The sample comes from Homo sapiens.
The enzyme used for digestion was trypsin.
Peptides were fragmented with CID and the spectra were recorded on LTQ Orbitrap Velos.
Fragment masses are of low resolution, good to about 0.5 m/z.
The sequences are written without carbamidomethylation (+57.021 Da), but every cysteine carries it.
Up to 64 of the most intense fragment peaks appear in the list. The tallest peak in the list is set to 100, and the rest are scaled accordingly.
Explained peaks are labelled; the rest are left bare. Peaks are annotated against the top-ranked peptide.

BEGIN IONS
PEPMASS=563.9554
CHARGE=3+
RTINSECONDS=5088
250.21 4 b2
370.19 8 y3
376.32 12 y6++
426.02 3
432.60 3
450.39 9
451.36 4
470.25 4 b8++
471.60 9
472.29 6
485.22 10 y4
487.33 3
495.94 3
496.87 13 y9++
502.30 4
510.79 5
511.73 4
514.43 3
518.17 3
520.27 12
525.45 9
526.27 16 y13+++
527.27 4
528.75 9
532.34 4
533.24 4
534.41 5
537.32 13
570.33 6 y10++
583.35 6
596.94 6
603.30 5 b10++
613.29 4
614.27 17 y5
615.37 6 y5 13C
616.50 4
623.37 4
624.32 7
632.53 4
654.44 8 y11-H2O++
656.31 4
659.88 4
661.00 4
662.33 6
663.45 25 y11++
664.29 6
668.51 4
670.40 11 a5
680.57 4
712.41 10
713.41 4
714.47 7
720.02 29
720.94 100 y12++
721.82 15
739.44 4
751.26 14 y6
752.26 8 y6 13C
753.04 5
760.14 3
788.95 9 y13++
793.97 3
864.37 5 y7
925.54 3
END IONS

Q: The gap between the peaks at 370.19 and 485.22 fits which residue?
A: The step is 115.03; aspartate (D) has residue mass 115.03 and matches it.

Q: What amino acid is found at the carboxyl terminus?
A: Arginine (R).

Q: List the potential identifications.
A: {"LK(+8.01)DWFGALHEDANR(+10.01)": "99%"}